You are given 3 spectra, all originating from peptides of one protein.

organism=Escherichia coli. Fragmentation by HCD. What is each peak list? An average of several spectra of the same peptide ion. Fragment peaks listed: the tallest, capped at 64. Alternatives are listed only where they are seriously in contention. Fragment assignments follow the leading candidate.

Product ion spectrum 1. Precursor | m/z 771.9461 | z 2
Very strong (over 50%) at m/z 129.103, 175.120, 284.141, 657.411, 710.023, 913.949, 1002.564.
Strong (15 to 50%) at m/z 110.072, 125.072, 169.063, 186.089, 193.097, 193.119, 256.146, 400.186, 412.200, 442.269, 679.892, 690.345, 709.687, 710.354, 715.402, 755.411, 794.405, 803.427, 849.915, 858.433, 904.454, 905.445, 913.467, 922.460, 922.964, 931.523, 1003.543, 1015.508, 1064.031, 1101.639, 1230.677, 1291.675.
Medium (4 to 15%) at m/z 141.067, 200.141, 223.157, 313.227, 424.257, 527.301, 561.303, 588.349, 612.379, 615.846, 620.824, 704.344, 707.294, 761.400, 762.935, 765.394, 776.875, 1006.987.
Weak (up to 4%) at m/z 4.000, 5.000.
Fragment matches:
| m/z | ion |
|---|---|
| 175.120 | y1+ |
| 561.303 | y5+ |
| 690.345 | y6+ |
| 803.427 | y7+ |
| 931.523 | y8+ |
| 1002.564 | y9+ |
| 1101.639 | y10+ |
| 1230.677 | y11+ |
| 615.846 | y11++ |
| 679.892 | y12++ |
| 715.402 | y13++ |
| 313.227 | b3+ |
| 442.269 | b4+ |
| 612.379 | b6+ |
| 424.257 | b4-H2O+ |
| 762.935 | parent-H2O++ |
Putative IDs:
* LAKEVAKIEGEISR: 99%

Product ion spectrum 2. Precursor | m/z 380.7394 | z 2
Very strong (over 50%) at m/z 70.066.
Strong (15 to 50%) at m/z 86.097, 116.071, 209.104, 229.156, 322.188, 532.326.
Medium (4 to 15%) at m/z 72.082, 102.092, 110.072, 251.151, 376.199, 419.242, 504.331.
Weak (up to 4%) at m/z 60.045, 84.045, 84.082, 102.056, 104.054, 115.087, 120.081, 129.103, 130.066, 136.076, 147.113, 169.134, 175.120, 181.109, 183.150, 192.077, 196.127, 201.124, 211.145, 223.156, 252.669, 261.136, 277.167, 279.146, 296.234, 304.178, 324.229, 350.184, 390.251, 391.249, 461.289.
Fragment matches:
| m/z | ion |
|---|---|
| 116.071 | y1+ |
| 229.156 | y2+ |
| 322.188 | b3+ |
| 419.242 | b4+ |
| 532.326 | b5+ |
| 211.145 | y2-H2O+ |
| 324.229 | y3-H2O+ |
| 304.178 | b3-H2O+ |
| 391.249 | a4+ |
| 504.331 | a5+ |
| 181.109 | int(AH-CO) |
| 209.104 | int(AH) |
| 461.289 | int(HPII) |
| 70.066 | immonium P |
| 86.097 | immonium L/I |
| 110.072 | immonium H |
Putative IDs:
* LAHPIIP: 95%

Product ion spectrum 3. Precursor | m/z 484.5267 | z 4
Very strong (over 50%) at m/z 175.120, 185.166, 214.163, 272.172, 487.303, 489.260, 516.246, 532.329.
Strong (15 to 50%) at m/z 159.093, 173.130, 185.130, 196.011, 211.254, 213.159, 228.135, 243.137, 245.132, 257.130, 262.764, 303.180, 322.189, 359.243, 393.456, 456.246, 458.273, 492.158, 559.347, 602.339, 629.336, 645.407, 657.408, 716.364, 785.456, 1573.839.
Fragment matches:
| m/z | ion |
|---|---|
| 175.120 | y1+ |
| 303.180 | y2+ |
| 489.260 | y3+ |
| 245.132 | y3++ |
| 602.339 | y4+ |
| 185.130 | b2+ |
| 322.189 | b3+ |
| 532.329 | b5+ |
| 645.407 | b6+ |
| 159.093 | immonium W |
Putative IDs:
* LAHPIIPFITETIWQR: 99%

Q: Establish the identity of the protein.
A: Valine--tRNA ligase (valS, P07118).

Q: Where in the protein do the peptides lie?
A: LAHPIIP (749-755), LAHPIIPFITETIWQR (749-764), LAKEVAKIEGEISR (892-905).

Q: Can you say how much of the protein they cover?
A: The coverage comes to 30 of 951 residues, or 3%.